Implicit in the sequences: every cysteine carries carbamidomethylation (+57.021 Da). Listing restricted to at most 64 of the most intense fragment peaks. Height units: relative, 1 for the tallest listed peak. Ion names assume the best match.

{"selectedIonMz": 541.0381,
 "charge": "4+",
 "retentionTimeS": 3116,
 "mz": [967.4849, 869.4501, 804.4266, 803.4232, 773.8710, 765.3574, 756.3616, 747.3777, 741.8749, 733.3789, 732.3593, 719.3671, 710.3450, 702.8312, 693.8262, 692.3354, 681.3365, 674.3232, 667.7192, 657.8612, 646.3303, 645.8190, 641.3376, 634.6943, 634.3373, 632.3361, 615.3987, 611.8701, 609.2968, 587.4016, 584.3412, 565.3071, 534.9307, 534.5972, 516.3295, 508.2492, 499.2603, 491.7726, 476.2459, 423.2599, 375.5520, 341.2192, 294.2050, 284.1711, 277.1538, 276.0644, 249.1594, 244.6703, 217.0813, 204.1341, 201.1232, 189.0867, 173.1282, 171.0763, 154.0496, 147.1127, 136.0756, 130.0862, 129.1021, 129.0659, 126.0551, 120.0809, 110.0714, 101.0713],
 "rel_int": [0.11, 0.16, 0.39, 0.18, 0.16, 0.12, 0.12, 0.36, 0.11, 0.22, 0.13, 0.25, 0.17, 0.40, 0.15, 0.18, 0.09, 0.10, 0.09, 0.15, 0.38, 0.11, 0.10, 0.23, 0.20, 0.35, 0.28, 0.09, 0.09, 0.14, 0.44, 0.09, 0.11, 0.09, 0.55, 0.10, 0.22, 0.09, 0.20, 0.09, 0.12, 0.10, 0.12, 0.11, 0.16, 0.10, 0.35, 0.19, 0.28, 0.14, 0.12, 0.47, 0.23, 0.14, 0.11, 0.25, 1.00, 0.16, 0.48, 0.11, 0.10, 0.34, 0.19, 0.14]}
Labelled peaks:
147.1127  y1
476.2459  y4
632.3361  y6
719.3671  y7
773.8710  y14++
516.3295  b4
615.3987  b5
584.3412  b10++
657.8612  b11++
129.1021  y1-H2O
130.0862  y1-NH3
741.8749  y14-CH4SO++
765.3574  y14-NH3++
120.0809  b2-NH3++
587.4016  a5
101.0713  Q immonium
First choice: VRIFVPARNNM[Oxidation]QSGVNNTK
Conf.: 90%
Modifications: oxidation on M11
Elemental formula: C91H153N31O28S
Theoretical neutral mass: 2160.1222 Da
Share of listed intensity explained: 32%
Cleavages seen: 8 of 18
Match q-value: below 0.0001
Protein's organism: Homo sapiens
Residues the ladder does not order: V1-F4, P6-N10, G14-V15, N16-T18

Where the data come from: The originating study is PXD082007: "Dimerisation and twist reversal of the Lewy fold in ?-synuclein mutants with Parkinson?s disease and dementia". The sample is from Homo sapiens. Sample details: material: brain; extract: sarkosyl-insoluble fraction; clinical group: Parkinson's disease; method: label-free LC-MS/MS, Q Exactive Plus. Digestion protease: trypsin. Ion dissociation was performed by HCD.